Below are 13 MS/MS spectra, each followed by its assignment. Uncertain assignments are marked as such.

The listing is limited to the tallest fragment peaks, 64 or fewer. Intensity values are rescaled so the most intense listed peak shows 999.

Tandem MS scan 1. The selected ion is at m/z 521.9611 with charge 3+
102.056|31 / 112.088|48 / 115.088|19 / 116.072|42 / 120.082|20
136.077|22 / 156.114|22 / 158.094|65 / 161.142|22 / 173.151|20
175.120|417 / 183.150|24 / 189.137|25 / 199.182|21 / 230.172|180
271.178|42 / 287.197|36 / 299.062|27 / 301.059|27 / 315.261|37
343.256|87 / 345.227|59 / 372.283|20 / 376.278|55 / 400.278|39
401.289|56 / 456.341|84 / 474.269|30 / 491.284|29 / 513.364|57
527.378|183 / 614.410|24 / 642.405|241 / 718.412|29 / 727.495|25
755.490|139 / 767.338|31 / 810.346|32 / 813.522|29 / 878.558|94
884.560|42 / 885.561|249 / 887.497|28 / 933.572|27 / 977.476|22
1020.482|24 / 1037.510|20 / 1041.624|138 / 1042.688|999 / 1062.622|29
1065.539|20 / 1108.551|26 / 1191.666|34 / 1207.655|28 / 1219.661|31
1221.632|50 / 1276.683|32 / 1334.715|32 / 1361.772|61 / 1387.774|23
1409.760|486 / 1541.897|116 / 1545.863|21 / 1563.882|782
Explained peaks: 175.12 y1 +R; 345.23 y3 +GL; 474.27 y4 +E; 1037.51 y9; 1108.55 y10 +A; 1221.63 y11 +I; 343.26 b1 +(+229.16)-L; 456.34 b2 +I; 527.38 b3 +A; 1219.66 b9; 1276.68 b10 +G; 158.09 y1-NH3; 271.18 y2-NH3; 810.35 y7-NH3; 1020.48 y9-NH3; 315.26 a1; 1191.67 a9; 1563.88 precursor; 102.06 imm. E; 112.09 imm. R-NH3; 230.17 tag ion
Rank 1: (+229.16)-LIAPIAMEEGLR, carrying a sodium ion in place of a proton (+21.982 Da) at an undetermined site - 90%

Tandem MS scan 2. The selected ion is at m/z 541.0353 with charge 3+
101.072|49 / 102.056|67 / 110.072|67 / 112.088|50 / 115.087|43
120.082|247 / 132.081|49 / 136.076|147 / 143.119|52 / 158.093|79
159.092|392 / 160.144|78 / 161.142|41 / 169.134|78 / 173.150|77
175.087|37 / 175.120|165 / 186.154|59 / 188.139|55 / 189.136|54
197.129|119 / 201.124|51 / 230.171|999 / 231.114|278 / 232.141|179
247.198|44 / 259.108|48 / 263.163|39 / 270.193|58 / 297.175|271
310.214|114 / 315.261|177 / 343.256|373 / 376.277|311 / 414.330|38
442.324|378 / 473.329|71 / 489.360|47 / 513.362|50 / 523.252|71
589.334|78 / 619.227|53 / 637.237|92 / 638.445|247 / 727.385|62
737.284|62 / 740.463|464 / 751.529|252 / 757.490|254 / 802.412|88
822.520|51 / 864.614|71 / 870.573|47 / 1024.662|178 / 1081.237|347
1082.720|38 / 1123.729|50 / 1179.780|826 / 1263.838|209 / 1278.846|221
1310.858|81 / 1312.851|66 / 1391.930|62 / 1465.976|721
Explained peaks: 376.28 y1 +K(+229.16); 757.49 y4 +PQR; 870.57 y5 +I; 1082.72 y7 +VL; 1179.78 y8 +P; 1278.85 y9 +V; 343.26 b1 +(+229.16)-I; 442.32 b2 +V; 638.45 b4 +PV; 751.53 b5 +L; 864.61 b6 +I; 740.46 y4-NH3; 315.26 a1; 414.33 a2; 310.21 int PVL; 101.07 imm. Q; 112.09 imm. R-NH3; 230.17 tag ion
Rank 1: (+229.16)-IVPVLIPQRK(+229.16) - 99%

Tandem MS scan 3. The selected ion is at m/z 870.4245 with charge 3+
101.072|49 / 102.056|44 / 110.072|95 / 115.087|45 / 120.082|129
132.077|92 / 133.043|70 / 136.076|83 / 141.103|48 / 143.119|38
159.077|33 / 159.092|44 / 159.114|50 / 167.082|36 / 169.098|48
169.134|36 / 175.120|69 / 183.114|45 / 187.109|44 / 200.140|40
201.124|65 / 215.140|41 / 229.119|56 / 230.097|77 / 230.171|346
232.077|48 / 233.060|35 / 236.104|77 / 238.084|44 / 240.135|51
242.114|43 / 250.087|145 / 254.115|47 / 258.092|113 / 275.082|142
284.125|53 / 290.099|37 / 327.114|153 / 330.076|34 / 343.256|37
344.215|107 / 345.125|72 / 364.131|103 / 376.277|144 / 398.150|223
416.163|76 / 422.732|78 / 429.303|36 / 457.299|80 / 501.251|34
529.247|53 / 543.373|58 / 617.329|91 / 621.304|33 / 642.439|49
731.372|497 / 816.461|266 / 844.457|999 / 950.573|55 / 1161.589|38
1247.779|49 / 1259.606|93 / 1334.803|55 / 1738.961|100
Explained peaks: 250.09 y2 +C(+57.02)A; 364.13 y3 +N; 344.22 b1 +(+229.16)-N; 457.30 b2 +L; 617.33 b3 +C(+57.02); 731.37 b4 +N; 844.46 b5 +I; 1259.61 b9; 232.08 y2-H2O; 429.30 a2; 816.46 a5; 290.10 int SSD; 327.11 int PC(+57.02)S-H2O; 345.13 int PC(+57.02)S; 416.16 int PC(+57.02)SA; 501.25 int LC(+57.02)NI; 529.25 int PC(+57.02)SAL; 133.04 imm. C(cam); 230.17 tag ion
Rank 1: (+229.16)-NLC(+57.02)NIPC(+57.02)SALLSSDITASVNC(+57.02)A - 90%

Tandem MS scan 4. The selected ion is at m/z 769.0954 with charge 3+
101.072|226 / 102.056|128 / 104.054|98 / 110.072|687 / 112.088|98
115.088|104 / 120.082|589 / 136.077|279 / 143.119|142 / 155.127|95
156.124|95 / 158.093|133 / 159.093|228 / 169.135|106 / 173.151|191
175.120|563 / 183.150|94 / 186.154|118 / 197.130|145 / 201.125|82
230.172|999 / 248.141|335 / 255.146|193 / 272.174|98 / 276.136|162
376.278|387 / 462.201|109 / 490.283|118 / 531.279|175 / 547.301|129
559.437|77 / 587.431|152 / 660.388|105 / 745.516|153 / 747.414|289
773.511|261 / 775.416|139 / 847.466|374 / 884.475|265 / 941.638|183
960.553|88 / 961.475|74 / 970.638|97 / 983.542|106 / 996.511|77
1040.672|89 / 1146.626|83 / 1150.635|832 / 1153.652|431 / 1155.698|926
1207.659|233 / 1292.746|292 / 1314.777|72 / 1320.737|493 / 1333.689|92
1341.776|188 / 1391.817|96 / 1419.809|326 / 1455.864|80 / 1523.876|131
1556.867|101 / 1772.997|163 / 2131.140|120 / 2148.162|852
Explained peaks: 175.12 y1 +R; 272.17 y2 +P; 490.28 y4 +FA; 547.30 y5 +G; 660.39 y6 +I; 747.41 y7 +S; 884.48 y8 +H; 983.54 y9 +V; 1153.65 y11 +GL; 1773.00 y14 +K(+229.16)FD; 531.28 b2 +(+229.16)-WD; 1150.64 b5 +K(+229.16)FD; 1207.66 b6 +G; 1320.74 b7 +L; 1419.81 b8 +V; 1556.87 b9 +H; 158.09 y1-NH3; 255.15 y2-NH3; 1292.75 a7; 1391.82 a8; 201.13 int SI; 276.14 int GFA; 110.07 imm. H; 112.09 imm. R-NH3; 120.08 imm. F; 159.09 imm. W; 230.17 tag ion
Rank 1: (+229.16)-WDK(+229.16)FDGLVHSIGFAPR at M+2 - 99%

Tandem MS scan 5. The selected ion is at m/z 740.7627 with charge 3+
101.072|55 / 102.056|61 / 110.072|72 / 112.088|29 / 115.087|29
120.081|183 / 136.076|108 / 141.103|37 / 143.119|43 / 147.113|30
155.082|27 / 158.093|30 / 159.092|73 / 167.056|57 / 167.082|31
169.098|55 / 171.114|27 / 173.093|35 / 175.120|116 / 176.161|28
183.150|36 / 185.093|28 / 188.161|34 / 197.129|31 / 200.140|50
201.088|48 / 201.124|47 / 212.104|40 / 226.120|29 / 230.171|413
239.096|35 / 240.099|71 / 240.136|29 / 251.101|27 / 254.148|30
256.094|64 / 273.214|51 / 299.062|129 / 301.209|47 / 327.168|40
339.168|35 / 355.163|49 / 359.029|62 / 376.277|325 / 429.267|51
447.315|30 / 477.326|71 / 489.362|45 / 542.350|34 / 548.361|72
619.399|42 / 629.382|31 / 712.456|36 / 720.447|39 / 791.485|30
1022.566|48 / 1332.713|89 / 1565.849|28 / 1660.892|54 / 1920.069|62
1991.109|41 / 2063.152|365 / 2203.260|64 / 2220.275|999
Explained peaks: 376.28 y1 +K(+229.16); 489.36 y2 +I; 1565.85 y14; 1920.07 y17 +QIL; 301.21 b1 +(+229.16)-A; 429.27 b2 +Q; 542.35 b3 +I; 712.46 b5 +LG; 1332.71 b12; 1660.89 b15 +TIN; 273.21 a1; 2220.28 precursor; 101.07 imm. Q; 230.17 tag ion
Rank 1: (+229.16)-AQILGLANAGGDTINAIK(+229.16) plus a sodium ion in place of a proton (+21.982 Da), site not determined - 90%

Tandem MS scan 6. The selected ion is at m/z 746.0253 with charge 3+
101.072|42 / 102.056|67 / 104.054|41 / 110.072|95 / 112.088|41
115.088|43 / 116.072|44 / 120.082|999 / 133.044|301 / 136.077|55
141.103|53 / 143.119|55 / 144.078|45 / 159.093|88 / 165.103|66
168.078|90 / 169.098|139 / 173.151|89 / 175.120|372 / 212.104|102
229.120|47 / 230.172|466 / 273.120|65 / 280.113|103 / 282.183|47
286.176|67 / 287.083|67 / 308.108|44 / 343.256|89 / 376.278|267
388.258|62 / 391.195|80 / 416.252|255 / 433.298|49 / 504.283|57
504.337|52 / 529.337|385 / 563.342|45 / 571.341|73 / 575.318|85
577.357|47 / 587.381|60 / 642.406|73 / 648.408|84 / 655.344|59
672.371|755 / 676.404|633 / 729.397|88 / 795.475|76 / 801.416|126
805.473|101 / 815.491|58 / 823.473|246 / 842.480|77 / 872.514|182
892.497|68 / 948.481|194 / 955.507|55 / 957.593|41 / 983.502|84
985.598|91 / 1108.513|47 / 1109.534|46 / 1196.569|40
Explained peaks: 175.12 y1 +R; 391.20 y3 +TD; 504.28 y4 +L; 575.32 y5 +A; 672.37 y6 +P; 801.42 y7 +E; 948.48 y8 +F; 1108.51 y9 +C(+57.02); 416.25 b1 +(+229.16)-W; 529.34 b2 +L; 676.40 b3 +F; 823.47 b4 +F; 983.50 b5 +C(+57.02); 273.12 y2-NH3; 655.34 y6-NH3; 388.26 a1; 648.41 a3; 795.48 a4; 955.51 a5; 141.10 int PA-CO; 169.10 int PA; 280.11 int FC(+57.02)-CO; 282.18 int PAL; 286.18 int ALT; 308.11 int FC(+57.02); 102.06 imm. E; 112.09 imm. R-NH3; 120.08 imm. F; 133.04 imm. C(cam); 159.09 imm. W; 230.17 tag ion
Rank 1: (+229.16)-WLFFC(+57.02)GSC(+57.02)FEPALTDR at M+1 - 99%

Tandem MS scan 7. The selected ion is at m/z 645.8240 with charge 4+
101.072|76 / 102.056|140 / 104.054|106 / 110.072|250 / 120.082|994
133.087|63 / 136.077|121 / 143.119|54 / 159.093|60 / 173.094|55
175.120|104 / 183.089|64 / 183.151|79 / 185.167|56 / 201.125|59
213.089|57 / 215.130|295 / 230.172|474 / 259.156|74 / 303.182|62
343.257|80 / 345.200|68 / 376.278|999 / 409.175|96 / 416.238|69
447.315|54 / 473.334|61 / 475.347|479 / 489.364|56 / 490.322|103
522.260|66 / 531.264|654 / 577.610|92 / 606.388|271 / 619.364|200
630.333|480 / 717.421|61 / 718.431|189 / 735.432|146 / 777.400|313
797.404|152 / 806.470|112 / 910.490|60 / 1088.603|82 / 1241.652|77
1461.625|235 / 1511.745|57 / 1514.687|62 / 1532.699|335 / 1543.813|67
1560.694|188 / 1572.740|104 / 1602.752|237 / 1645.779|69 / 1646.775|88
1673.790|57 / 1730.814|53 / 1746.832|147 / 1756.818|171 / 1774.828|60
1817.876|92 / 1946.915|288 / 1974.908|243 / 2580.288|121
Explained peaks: nothing assigned
Rank 1: unknown

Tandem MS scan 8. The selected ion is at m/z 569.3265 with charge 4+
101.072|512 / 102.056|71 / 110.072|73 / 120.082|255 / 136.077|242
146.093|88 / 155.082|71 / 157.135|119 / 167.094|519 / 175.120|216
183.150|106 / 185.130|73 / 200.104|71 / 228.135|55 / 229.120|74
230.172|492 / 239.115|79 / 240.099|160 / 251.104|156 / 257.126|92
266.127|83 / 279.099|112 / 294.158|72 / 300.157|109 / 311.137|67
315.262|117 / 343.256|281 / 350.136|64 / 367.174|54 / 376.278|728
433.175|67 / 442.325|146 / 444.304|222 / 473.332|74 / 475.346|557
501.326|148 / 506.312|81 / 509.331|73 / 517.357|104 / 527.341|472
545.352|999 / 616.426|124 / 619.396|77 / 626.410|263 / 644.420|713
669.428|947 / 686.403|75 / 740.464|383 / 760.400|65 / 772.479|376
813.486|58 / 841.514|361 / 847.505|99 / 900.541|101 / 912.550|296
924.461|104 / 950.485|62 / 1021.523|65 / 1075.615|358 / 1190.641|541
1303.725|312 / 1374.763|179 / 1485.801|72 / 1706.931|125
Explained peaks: 376.28 y1 +K(+229.16); 475.35 y2 +V; 669.43 y3 +H(+57.02); 740.46 y4 +A; 841.51 y5 +T; 912.55 y6 +A; 1075.62 y7 +Y; 1190.64 y8 +D; 1303.73 y9 +I; 1374.76 y10 +A; 343.26 b1 +(+229.16)-I; 444.30 b2 +T; 545.35 b3 +T; 644.42 b4 +V; 772.48 b5 +Q; 900.54 b6 +Q; 1485.80 y11-NH3; 527.34 b3-H2O; 626.41 b4-H2O; 315.26 a1; 517.36 a3; 616.43 a4; 157.14 int AI-CO; 185.13 int AI; 200.10 int QA; 228.14 int VQ; 229.12 int ID; 251.10 int DY-CO; 257.13 int QQ; 266.13 int AH(+57.02); 279.10 int DY; 294.16 int H(+57.02)V; 300.16 int AID; 350.14 int DYA; 367.17 int TAH(+57.02); 101.07 imm. Q; 110.07 imm. H; 136.08 imm. Y; 230.17 tag ion
Rank 1: (+229.16)-ITTVQQAIDYATAH(+57.02)VK(+229.16) - 90%

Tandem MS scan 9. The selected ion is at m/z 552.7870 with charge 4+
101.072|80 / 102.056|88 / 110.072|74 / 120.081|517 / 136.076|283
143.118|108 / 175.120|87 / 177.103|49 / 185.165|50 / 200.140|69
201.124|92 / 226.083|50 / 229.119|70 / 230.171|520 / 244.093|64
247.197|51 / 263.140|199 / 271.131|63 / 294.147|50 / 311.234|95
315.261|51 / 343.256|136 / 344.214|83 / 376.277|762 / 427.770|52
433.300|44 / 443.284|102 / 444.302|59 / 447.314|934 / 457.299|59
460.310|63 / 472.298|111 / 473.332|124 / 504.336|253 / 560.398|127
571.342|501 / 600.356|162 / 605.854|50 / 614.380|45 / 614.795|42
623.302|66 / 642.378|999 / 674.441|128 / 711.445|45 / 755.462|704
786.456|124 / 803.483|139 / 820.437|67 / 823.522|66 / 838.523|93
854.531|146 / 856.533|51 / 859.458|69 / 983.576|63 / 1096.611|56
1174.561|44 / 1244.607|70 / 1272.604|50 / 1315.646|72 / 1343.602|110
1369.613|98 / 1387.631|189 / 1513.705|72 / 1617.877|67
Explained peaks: 376.28 y1 +K(+229.16); 447.31 y2 +A; 504.34 y3 +G; 1174.56 y9; 343.26 b1 +(+229.16)-I; 472.30 b2 +E; 600.36 b3 +Q; 820.44 b5 +YG; 1272.60 b9; 1387.63 b10 +D; 1369.61 b10-H2O; 315.26 a1; 444.30 a2; 1244.61 a9; 101.07 imm. Q; 102.06 imm. E; 120.08 imm. F; 136.08 imm. Y; 230.17 tag ion
Rank 1: (+229.16)-IEQYGLTAEDLGFGAK(+229.16) with a calcium ion in place of two protons (+37.947 Da); the site is not settled - 90%

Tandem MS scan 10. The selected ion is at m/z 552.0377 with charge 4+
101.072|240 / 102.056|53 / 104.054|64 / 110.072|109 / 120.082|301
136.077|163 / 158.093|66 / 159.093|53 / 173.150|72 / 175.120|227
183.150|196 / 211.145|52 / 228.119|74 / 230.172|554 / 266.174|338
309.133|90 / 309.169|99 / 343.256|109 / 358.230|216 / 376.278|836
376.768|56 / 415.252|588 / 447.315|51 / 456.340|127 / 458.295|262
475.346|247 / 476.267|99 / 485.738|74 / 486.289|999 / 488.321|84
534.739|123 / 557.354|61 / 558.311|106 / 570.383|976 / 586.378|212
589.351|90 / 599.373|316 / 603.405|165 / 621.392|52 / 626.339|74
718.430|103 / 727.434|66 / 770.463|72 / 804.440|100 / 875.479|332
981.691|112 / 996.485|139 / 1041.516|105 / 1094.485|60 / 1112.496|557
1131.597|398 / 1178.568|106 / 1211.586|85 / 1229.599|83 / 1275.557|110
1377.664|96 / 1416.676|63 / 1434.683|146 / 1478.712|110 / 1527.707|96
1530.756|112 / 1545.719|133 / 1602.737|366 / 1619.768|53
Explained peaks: 376.28 y1 +K(+229.16); 475.35 y2 +V; 603.41 y3 +Q; 718.43 y4 +D; 1377.66 y9; 1478.71 y10 +T; 358.23 b1 +(+229.16)-Q; 415.25 b2 +G; 486.29 b3 +A; 599.37 b4 +I; 727.43 b5 +Q; 1112.50 b8 +TMD(+37.95); 1275.56 b9 +Y; 1602.74 b12 +LVD; 586.38 y3-NH3; 1229.60 y8-NH3; 1094.49 b8-H2O; 458.30 a3; 101.07 imm. Q; 104.05 imm. M; 136.08 imm. Y; 230.17 tag ion
Rank 1: (+229.16)-QGAIQTMDYLVDQVK(+229.16) + a calcium ion in place of two protons (+37.947 Da) (site open) - 90%

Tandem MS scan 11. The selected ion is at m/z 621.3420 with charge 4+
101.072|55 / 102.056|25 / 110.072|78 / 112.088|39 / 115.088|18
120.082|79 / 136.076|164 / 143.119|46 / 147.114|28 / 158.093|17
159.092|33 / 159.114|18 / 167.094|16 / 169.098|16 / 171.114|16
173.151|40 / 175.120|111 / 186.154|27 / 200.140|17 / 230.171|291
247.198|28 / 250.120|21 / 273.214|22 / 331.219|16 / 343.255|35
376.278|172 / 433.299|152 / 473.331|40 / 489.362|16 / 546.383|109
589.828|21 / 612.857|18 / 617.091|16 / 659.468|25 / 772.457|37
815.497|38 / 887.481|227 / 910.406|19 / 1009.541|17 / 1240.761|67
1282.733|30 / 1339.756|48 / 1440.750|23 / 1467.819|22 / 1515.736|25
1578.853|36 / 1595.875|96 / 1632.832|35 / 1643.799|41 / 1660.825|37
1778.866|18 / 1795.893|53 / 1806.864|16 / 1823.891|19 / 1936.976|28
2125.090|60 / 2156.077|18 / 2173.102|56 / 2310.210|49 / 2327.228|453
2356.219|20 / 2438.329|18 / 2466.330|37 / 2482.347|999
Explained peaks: nothing assigned
Rank 1: no reliable match

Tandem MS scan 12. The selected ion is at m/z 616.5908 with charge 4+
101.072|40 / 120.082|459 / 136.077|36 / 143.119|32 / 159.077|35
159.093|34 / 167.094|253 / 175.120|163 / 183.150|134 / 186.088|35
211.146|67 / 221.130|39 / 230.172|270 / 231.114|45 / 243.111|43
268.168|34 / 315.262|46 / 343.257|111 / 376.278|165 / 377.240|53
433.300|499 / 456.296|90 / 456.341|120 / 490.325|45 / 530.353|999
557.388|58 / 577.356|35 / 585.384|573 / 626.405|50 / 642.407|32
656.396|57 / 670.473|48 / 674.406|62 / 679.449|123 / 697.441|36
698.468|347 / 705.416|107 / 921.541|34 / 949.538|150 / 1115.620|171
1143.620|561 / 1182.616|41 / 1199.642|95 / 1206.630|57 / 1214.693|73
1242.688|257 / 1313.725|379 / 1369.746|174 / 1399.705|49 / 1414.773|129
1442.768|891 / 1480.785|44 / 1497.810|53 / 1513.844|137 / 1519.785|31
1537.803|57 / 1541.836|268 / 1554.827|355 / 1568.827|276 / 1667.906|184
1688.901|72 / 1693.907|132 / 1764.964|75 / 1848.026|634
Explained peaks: 376.28 y1 +K(+229.16); 433.30 y2 +G; 530.35 y3 +P; 674.41 y5 +GS; 377.24 b1 +(+229.16)-F; 490.33 b2 +L; 577.36 b3 +S; 705.42 b4 +Q; 949.54 b6 +PF; 1143.62 b7 +H(+57.02); 1242.69 b8 +V; 1313.73 b9 +A; 1442.77 b10 +E; 1541.84 b11 +V; 1688.90 b12 +F; 656.40 y5-H2O; 921.54 a6; 1115.62 a7; 1214.69 a8; 1414.77 a10; 1513.84 a11; 159.08 int TG; 101.07 imm. Q; 120.08 imm. F; 230.17 tag ion
Rank 1: (+229.16)-FLSQPFH(+57.02)VAEVFTGSPGK(+229.16) - 90%

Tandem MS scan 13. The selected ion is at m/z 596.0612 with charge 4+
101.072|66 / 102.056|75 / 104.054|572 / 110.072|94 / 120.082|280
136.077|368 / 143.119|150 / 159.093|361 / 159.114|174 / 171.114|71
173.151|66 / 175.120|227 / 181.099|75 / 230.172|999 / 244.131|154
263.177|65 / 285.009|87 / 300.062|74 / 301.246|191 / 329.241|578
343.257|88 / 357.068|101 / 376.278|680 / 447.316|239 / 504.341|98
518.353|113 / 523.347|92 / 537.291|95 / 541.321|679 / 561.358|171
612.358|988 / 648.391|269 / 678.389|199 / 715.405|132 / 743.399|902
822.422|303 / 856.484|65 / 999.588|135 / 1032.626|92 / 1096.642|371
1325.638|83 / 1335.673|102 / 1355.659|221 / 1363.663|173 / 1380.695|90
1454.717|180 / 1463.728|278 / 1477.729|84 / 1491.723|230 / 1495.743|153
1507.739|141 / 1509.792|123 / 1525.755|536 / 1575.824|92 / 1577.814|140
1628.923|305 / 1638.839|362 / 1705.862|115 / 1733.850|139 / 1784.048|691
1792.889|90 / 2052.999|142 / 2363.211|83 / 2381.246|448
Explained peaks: nothing assigned
Rank 1: none found

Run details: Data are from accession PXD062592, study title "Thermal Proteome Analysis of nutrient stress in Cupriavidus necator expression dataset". Species: Cupriavidus necator H16. The study examines how Cupriavidus necator H16 responds to nitrogen limitation, which induces PHA bioplastic production. Cells were grown 48 h in minimal gluconate medium with full or limited ammonium. They were compared by expression proteomics and by TMT-labelled thermal proteome profiling of intact cells across a heat gradient. The enzyme used for digestion was trypsin. Mass spectrometer used: Q Exactive. Multiply charged fragments may be listed at their singly charged m/z, since the data were charge-deconvoluted.